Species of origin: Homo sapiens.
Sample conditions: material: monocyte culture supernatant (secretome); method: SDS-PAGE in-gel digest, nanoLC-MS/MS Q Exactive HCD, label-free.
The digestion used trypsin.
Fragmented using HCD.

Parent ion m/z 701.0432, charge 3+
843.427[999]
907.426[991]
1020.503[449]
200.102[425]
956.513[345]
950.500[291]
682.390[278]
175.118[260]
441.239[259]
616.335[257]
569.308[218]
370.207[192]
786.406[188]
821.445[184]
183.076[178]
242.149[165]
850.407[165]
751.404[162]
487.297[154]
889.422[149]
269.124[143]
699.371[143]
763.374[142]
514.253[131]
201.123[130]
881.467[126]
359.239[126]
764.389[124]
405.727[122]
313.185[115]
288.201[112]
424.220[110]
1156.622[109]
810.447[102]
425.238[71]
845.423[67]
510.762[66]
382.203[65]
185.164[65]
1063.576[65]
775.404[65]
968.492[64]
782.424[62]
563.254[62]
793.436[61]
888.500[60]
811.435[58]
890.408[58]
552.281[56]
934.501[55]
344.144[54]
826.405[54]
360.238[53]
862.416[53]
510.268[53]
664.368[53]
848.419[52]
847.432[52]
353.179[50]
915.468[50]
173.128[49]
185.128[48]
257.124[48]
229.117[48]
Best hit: AQLQQIQASLLGSM[Oxidation]EQALR 99%
Elemental formula: C88H153N27O30S
Mass error: +3.8 ppm
Explained intensity: 78%
Backbone bonds with an ion: 16 of 18
Protein match: Hexokinase-3 (HK3, P52790)
Location: 45-63
Species: Homo sapiens
Measured neutral mass: 2100.108 Da
Assigned peaks:
843.427[999] "y8-CH4SO"
907.426[991] "y8"
1020.503[449] "y9"
200.102[425] "b2"
956.513[345] "y9-CH4SO"
950.500[291] "b9-H2O"
682.390[278] "b6"
175.118[260] "y1"
441.239[259] "b4"
616.335[257] "y5"
569.308[218] "b5"
370.207[192] "QLQ internal"
786.406[188] "y7-CH4SO"
821.445[184] "n/a"
183.076[178] "b2-NH3"
242.149[165] "QL internal"
850.407[165] "y7"
751.404[162] "n/a"
487.297[154] "y4"
889.422[149] "y8-H2O"
269.124[143] "n/a"
699.371[143] "y6-CH4SO"
763.374[142] "y6"
514.253[131] "n/a"
201.123[130] "SL internal"
881.467[126] "b8"
359.239[126] "y3"
764.389[124] "n/a"
405.727[122] "n/a"
313.185[115] "b3"
288.201[112] "y2"
424.220[110] "b4-NH3"
1156.622[109] "y11-CH4SO"
810.447[102] "b7"
425.238[71] "n/a"
845.423[67] "n/a"
510.762[66] "y9^2+"
382.203[65] "n/a"
185.164[65] "n/a"
1063.576[65] "b10-H2O"
775.404[65] "n/a"
968.492[64] "n/a"
782.424[62] "n/a"
563.254[62] "n/a"
793.436[61] "n/a"
888.500[60] "n/a"
811.435[58] "n/a"
890.408[58] "y8-NH3"
552.281[56] "b5-NH3"
934.501[55] "n/a"
344.144[54] "n/a"
826.405[54] "n/a"
360.238[53] "n/a"
862.416[53] "n/a"
510.268[53] "n/a"
664.368[53] "b6-H2O"
848.419[52] "n/a"
847.432[52] "n/a"
353.179[50] "n/a"
915.468[50] "n/a"
173.128[49] "SL-CO internal"
185.128[48] "AL internal"
257.124[48] "QQ internal"
229.117[48] "n/a"